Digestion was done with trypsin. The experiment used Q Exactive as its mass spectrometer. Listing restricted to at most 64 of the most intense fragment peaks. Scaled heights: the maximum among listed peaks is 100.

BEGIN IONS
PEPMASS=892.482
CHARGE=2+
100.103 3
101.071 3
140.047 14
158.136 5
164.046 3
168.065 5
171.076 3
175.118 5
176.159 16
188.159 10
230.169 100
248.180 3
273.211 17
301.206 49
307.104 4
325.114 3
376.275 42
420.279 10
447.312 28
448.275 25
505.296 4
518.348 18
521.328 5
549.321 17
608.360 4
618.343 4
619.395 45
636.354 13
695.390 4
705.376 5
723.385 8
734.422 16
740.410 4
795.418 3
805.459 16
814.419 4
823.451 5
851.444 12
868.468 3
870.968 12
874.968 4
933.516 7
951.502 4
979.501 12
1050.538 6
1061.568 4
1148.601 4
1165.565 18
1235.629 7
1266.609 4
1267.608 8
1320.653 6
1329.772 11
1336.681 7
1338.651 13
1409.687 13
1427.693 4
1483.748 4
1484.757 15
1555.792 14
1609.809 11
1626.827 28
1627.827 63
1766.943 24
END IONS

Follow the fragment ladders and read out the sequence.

With m/z 892.482 and charge 2+, the precursor has a neutral mass of 1782.949 Da.

From the C-terminus, the y series, with water plus one proton (19.018) as its origin:
y1 376.275: +357.257 = K(+229.16)
y2 447.312: +71.037 = A
y3 518.348: +71.036 = A
y4 619.395: +101.047 = T
y5 734.422: +115.027 = D
y6 805.459: +71.037 = A
y7 933.516: +128.057 = Q
y8 1061.568: +128.052 = Q
y9 1148.601: +87.033 = S
y10 1235.629: +87.028 = S
y11 1336.681: +101.052 = T
y12 1483.748: +147.067 = F
Remainder from the last y ion to MH+: 300.21 = A with the terminal +229.16

b series (read from the N-terminus; start 1.007, a proton):
b1 301.206: +300.199 = A with the terminal +229.16
b2 448.275: +147.069 = F
b3 549.321: +101.046 = T
b4 636.354: +87.033 = S
b5 723.385: +87.031 = S
b6 851.444: +128.059 = Q
b7 979.501: +128.057 = Q
b8 1050.538: +71.037 = A
b9 1165.565: +115.027 = D
b10 1266.609: +101.044 = T
Step from the last b ion to MH+ less water: 499.34 = residues left unassigned

Matched peptide: [+229.1629]-AFTSSQQADTAAK[+229.1629]. Calculated mass: 1782.952 Da.

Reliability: high
Annotation: tag ion = 230.169, b1+ = 301.206, y4+ = 619.395, y1+ = 376.275, y2+ = 447.312, b2+ = 448.275, b9+ = 1165.565, y3+ = 518.348, a1+ = 273.211, b3+ = 549.321, y5+ = 734.422, y6+ = 805.459, b4+ = 636.354, b7+ = 979.501, b6+ = 851.444, a2+ = 420.279, b5+ = 723.385, y7+ = 933.516, y10+ = 1235.629, y11+ = 1336.681, b8+ = 1050.538, b5-H2O+ = 705.376, a6+ = 823.451, a3+ = 521.328, y9+ = 1148.601, a4+ = 608.360, y12+ = 1483.748, b4-H2O+ = 618.343, a5+ = 695.390, y8+ = 1061.568, b10+ = 1266.609, a7+ = 951.502, immonium Q = 101.071